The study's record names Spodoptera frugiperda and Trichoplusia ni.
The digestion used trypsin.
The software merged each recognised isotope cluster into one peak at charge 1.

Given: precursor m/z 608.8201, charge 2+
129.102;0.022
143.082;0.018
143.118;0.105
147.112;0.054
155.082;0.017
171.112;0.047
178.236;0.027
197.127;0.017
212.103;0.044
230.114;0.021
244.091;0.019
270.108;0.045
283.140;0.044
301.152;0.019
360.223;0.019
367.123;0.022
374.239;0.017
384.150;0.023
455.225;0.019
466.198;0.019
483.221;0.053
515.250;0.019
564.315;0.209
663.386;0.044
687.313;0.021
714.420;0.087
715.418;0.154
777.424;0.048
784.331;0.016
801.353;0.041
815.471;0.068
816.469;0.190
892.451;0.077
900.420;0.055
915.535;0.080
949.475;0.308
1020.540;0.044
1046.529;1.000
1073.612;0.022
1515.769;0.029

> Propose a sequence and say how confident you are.
AVPGDNVGFNVK [secure]

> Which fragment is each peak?
129.10,y1-H2O
143.12,a2
147.11,y1
155.08,int. PG
171.11,b2
197.13,int. VP
270.11,int. PGD
360.22,y3
384.15,int. PGDN
483.22,int. PGDNV
515.25,y10-NH3^2
564.32,y5
663.39,y6
777.42,y7
892.45,y8
949.48,y9
1046.53,y10